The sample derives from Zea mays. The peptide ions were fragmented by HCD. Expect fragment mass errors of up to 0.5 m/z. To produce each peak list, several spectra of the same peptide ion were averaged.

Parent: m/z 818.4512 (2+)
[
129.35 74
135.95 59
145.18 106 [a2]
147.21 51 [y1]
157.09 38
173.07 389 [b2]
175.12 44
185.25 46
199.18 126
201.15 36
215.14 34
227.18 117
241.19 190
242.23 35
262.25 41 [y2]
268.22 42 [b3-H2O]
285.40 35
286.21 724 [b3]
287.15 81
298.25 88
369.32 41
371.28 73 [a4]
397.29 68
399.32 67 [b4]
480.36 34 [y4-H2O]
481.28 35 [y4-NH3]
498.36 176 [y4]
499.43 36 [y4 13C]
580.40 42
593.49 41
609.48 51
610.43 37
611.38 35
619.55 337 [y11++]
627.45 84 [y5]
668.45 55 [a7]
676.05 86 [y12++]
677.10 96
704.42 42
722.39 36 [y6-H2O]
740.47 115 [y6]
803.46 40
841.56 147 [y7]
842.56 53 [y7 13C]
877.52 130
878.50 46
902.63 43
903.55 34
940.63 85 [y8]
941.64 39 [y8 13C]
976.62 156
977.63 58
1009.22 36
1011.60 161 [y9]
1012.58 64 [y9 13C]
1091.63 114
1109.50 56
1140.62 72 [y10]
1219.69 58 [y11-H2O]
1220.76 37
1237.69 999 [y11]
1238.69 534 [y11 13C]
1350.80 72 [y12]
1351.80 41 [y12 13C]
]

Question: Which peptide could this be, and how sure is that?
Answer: TAIIPEAVTLEHVDK
P(correct): 0.99
Competing matches: nothing close

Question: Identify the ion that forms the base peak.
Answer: The identity of the m/z 1237.69 peak is y11: the last 11 residues (PEAVTLEHVDK), charge 1+.

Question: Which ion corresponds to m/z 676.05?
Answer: m/z 676.05 is y12++: the last 12 residues (IPEAVTLEHVDK), charge 2+.

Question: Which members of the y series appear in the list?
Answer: y1, y2, y4, y5, y6, y7, y8, y9, y10, y11 and y12.

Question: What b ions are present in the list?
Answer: b2, b3 and b4.